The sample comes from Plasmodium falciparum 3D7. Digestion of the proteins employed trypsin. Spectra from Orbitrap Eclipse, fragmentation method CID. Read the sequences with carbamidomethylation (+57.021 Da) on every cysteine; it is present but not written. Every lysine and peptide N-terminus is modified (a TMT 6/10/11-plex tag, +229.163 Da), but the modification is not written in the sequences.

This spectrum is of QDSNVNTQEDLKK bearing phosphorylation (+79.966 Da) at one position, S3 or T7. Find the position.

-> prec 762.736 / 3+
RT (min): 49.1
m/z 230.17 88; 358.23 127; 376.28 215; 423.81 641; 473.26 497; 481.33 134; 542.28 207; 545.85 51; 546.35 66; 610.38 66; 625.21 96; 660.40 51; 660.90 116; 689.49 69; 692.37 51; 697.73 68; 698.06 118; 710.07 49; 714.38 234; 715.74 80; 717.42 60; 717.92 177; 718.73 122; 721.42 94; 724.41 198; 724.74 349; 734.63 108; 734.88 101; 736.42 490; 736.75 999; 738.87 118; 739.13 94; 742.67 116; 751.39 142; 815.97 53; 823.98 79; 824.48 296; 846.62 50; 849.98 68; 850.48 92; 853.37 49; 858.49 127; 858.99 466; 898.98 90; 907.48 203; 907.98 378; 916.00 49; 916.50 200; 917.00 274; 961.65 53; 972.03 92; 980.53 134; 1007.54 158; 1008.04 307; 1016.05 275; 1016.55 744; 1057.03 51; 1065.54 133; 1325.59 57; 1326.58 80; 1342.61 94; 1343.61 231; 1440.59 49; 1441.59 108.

The peptide is QDS(+79.97)NVNTQEDLKK; the site is S3. The ions y7++ at 660.40, y8++ at 717.42 and y10++ at 823.98 fit S3 and not T7.

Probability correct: 99%
Peak assignments: [(423.81, "y3++"), (473.26, "b2"), (907.98, "y11++ iso1"), (376.28, "y1"), (542.28, "b3-H3PO4"), (907.48, "y11++"), (481.33, "y4++"), (858.49, "y11-H3PO4++"), (358.23, "b1"), (1342.61, "b10-H3PO4"), (230.17, "cleaved tag"), (823.98, "y10++"), (546.35, "y5++ iso1"), (717.42, "y8++"), (961.65, "y4"), (545.85, "y5++"), (660.40, "y7++"), (846.62, "y3"), (1440.59, "b10"), (916.00, "y12-H3PO4++"), (853.37, "b5")]